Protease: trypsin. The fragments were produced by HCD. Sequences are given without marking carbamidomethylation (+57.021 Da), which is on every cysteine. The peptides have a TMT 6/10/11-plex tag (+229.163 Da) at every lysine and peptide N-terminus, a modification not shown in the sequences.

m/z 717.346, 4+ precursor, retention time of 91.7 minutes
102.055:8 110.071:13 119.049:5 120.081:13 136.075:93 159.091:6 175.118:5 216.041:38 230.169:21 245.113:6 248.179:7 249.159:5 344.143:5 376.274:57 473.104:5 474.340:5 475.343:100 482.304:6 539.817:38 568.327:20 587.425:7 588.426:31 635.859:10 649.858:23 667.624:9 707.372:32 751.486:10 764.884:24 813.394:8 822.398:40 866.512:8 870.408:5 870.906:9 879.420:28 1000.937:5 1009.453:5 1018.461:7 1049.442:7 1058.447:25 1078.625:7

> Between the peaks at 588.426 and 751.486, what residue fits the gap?
Between the peaks lies a gap of 163.060, matching tyrosine (Y), for which the residue mass is 163.063.

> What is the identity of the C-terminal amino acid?
K, that is, lysine.

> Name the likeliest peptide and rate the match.
* KVYNDGYDDDNY(ph)DYIVK, probability 99%

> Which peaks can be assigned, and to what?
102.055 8 ?
110.071 13 ?
119.049 5 ?
120.081 13 ?
136.075 93 imm(Y)
159.091 6 ?
175.118 5 ?
216.041 38 imm(Y(ph))
230.169 21 intact tag
245.113 6 ?
248.179 7 ?
249.159 5 ?
344.143 5 ?
376.274 57 y1
473.104 5 int DNY(ph)
474.340 5 ?
475.343 100 y2
482.304 6 b4++
539.817 38 b5++
568.327 20 b6++
587.425 7 b1
588.426 31 y3
635.859 10 ?
649.858 23 b7++
667.624 9 ?
707.372 32 b8++
751.486 10 y4
764.884 24 b9++
813.394 8 b10-H2O++
822.398 40 b10++
866.512 8 y5
870.408 5 b11-H2O++
870.906 9 b11-NH3++
879.420 28 b11++
1000.937 5 b12++
1009.453 5 ?
1018.461 7 ?
1049.442 7 b13-H2O++
1058.447 25 b13++
1078.625 7 b5

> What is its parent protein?
Dual specificity tyrosine-phosphorylation-regulated kinase 1A (Dyrk1a, Q61214), residues 134 to 150.

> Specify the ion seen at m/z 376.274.
That's y1 at m/z 376.274, in other words the last residue (K), charge 1+.